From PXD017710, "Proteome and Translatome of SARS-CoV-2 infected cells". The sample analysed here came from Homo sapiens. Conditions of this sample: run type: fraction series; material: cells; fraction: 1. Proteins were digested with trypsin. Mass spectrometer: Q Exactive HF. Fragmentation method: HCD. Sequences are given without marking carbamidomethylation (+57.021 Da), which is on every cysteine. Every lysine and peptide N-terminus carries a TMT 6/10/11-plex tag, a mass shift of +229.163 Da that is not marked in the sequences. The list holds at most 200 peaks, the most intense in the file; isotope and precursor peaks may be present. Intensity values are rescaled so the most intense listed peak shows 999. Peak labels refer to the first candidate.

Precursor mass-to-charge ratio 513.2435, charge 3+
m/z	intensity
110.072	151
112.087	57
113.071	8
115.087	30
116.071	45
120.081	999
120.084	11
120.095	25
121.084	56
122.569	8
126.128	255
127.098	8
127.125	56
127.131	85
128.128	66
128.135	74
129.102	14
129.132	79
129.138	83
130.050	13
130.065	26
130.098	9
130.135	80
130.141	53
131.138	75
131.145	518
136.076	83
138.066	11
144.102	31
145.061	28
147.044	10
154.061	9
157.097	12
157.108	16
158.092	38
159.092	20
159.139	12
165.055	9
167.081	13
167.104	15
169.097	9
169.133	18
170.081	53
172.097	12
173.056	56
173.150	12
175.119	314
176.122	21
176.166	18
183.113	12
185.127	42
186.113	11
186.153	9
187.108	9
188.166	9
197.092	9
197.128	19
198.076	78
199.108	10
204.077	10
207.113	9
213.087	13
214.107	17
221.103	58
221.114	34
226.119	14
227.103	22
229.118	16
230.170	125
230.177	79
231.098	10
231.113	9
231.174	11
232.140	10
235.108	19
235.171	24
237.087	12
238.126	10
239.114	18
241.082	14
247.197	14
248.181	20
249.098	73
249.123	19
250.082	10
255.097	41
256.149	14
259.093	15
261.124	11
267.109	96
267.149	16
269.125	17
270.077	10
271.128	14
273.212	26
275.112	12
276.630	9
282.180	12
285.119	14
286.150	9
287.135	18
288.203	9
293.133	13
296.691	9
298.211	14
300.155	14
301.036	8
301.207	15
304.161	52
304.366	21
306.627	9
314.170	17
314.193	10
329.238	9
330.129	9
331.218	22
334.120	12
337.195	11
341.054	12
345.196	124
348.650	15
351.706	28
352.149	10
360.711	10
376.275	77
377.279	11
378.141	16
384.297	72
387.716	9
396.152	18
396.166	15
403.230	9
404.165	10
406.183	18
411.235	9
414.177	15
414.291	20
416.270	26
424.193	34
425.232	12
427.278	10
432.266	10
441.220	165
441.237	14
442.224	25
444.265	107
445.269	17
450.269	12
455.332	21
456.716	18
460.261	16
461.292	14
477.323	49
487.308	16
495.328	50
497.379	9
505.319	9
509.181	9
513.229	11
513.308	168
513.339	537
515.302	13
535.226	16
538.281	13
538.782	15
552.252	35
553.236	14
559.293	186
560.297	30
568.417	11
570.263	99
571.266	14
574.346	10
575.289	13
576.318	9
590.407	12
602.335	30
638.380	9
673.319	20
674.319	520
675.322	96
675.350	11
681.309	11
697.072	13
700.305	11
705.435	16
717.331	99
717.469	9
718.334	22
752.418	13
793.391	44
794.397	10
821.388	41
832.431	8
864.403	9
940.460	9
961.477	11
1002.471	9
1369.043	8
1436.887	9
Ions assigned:
m/z 175.119: y_1 +R
m/z 304.161: y_2 +E
m/z 441.220: y_3 +H
m/z 221.114: y_3(2+)
m/z 570.263: y_4 +E
m/z 717.331: y_5 +F
m/z 864.403: y_6 +F
m/z 345.196: b_1 +D
m/z 444.265: b_2 +V
m/z 559.293: b_3 +D
m/z 674.319: b_4 +D
m/z 821.388: b_5 +F
m/z 157.108: y_1-H2O
m/z 158.092: y_1-NH3
m/z 286.150: y_2-H2O
m/z 287.135: y_2-NH3
m/z 424.193: y_3-NH3
m/z 552.252: y_4-H2O
m/z 553.236: y_4-NH3
m/z 276.630: y_4-H2O(2+)
m/z 700.305: y_5-NH3
m/z 416.270: a_2
m/z 793.391: a_5
m/z 239.114: internal-EH-CO
m/z 249.098: internal-EH-H2O
m/z 267.109: internal-EH
m/z 330.129: internal-VDD
m/z 378.141: internal-EHE-H2O
m/z 396.152: internal-EHE
m/z 396.166: internal-FEH-H2O
m/z 414.177: internal-FEH
m/z 110.072: immonium H
m/z 112.087: immonium R-NH3
m/z 120.081: immonium F
m/z 230.170: tag ion
m/z 126.128: reporter
m/z 127.125: reporter
m/z 127.131: reporter
m/z 128.128: reporter
m/z 128.135: reporter
m/z 129.132: reporter
m/z 129.138: reporter
m/z 130.135: reporter
m/z 130.141: reporter
m/z 131.138: reporter
m/z 131.145: reporter
m/z 121.084: immonium F 13C
m/z 176.122: y_1 13C
m/z 442.224: y_3 13C
m/z 445.269: b_2 13C
m/z 560.297: b_3 13C
m/z 571.266: y_4 13C
m/z 675.322: b_4 13C
m/z 718.334: y_5 13C
m/z 794.397: a_5 13C
Best match: DVDDFFEHER (prob. 99%)
PTMs: only the fixed ones; Molecular formula: C65[13C]4H97N16[15N]O23; Calculated monoisotopic mass: 1536.7048 Da; Precursor error: +2.5 ppm; Share of listed intensity explained: 62%; Bond coverage: 9 of 9; Organism: Homo sapiens; Order not shown by the fragments: none